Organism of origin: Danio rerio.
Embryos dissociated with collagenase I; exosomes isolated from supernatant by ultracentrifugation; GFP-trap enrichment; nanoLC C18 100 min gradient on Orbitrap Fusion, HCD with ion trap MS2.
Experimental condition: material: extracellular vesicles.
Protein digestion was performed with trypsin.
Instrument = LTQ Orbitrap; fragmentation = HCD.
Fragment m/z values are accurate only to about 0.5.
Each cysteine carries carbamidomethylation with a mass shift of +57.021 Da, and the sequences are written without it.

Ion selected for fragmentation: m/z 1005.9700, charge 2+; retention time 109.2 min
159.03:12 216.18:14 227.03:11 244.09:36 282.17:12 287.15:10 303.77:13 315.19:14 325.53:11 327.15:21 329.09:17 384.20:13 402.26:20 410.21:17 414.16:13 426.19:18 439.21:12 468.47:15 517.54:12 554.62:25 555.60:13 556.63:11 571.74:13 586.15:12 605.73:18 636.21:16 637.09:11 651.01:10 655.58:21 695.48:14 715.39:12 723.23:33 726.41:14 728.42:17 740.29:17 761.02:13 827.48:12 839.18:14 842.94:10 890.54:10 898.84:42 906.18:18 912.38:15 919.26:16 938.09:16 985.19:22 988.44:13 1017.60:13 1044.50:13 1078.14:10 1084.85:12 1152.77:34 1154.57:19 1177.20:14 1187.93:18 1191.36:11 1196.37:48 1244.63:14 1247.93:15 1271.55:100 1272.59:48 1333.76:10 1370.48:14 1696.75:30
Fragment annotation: 402.26 (y4); 636.21 (y6); 912.38 (y8); 1271.55 (y11); 1696.75 (y15); 244.09 (b2); 315.19 (b3); 740.29 (b7); 227.03 (b2-NH3); 723.23 (b7-NH3); 216.18 (a2); 287.15 (a3 or y3-H2O); 384.20 (a4 or y4-H2O); 1272.59 (y11 M+1)
Proposed peptide: QDAPDNVPMMYLSFPSAK, probability 0.90
Molecular formula: C89H135N21O28S2 | Calculated monoisotopic mass: 2009.9227 Da | Matched intensity: 32% | Bonds covered: 6 of 17 | Precursor neutral mass: 2009.925 Da